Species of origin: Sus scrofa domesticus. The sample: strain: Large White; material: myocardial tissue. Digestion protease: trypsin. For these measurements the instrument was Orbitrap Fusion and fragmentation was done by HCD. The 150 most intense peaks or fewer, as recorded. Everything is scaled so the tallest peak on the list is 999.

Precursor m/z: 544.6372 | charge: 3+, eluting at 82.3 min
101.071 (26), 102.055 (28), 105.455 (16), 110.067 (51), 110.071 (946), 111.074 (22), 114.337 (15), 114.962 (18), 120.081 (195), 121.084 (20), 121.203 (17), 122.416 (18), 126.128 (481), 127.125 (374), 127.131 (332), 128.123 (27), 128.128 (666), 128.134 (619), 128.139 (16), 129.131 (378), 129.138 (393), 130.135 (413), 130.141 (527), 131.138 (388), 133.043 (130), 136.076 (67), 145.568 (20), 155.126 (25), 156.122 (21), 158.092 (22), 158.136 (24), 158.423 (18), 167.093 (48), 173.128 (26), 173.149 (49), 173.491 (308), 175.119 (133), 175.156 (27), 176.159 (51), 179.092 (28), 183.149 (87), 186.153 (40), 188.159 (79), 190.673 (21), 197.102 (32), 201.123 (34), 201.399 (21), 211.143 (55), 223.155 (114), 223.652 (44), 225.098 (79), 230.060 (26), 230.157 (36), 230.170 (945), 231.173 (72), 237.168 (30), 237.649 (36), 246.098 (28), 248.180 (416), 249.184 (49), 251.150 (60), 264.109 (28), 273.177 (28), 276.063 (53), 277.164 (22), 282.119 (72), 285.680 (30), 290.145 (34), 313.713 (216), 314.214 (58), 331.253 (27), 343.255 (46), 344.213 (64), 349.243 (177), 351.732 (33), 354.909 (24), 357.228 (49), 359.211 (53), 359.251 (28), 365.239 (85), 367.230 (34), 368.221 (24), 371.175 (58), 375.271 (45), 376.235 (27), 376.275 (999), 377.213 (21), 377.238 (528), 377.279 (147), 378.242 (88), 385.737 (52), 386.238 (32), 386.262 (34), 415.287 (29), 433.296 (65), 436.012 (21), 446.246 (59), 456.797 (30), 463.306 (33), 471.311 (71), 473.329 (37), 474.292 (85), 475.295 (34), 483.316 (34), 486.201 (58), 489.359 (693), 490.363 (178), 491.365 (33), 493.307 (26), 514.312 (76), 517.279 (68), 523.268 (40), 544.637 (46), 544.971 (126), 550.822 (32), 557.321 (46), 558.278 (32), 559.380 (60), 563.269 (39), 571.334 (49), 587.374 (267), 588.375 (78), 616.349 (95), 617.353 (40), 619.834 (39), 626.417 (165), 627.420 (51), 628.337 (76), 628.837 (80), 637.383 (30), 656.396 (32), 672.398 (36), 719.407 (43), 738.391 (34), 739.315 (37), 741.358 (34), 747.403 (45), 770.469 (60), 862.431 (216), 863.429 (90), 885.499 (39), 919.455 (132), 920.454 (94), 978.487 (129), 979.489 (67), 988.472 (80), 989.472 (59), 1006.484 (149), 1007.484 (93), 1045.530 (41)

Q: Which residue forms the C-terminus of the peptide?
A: Lysine [K].

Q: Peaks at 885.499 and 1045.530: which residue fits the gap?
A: Spacing 160.031 -> cysteine (C) with carbamidomethylation, residue mass 160.031.

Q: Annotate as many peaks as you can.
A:
110.071 → H immonium
111.074 → H immonium isotope
120.081 → F immonium
121.084 → F immonium isotope
126.128 → reporter ion
127.125 → reporter ion
127.131 → reporter ion
128.123 → reporter ion
128.128 → reporter ion
128.134 → reporter ion
128.139 → reporter ion
129.131 → reporter ion
129.138 → reporter ion
130.135 → reporter ion
130.141 → reporter ion
131.138 → reporter ion
133.043 → C(cam) immonium
183.149 → PL-CO internal
197.102 → SH-CO internal
211.143 → PL internal
223.155 → HI-CO internal
225.098 → SH internal
230.170 → cleaved tag
231.173 → cleaved tag isotope
251.150 → HI internal
264.109 → GSH-H2O internal
276.063 → C(cam)D internal
282.119 → GSH internal
313.713 → y3²⁺
314.214 → y3²⁺ isotope
349.243 → a1
357.228 → y4²⁺
359.251 → y1-NH3
371.175 → PLC(cam) internal
376.275 → y1
377.238 → b1
377.279 → y1 isotope
378.242 → b1 isotope
385.737 → y5²⁺
386.238 → y5²⁺ isotope
474.292 → b2
475.295 → b2 isotope
486.201 → PLC(cam)D internal
489.359 → y2
490.363 → y2 isotope
491.365 → y2 2nd isotope
523.268 → y7²⁺
544.637 → precursor³⁺
559.380 → a3
563.269 → b8-H2O²⁺
587.374 → b3
588.375 → b3 isotope
626.417 → y3
627.420 → y3 isotope
628.337 → y9²⁺
628.837 → y9²⁺ isotope
719.407 → a4
747.403 → b4
770.469 → y5
862.431 → b5
863.429 → b5 isotope
885.499 → y6
919.455 → b6
920.454 → b6 isotope
978.487 → a7
979.489 → a7 isotope
988.472 → b7-H2O
989.472 → b7-H2O isotope
1006.484 → b7
1007.484 → b7 isotope
1045.530 → y7

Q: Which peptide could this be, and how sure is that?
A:
#1 (tmt)-FPLC(cam)DGSHIK(tmt), very high, 99%

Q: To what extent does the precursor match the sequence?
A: With a calculated m/z of 544.6375, the error comes to -0.6 ppm.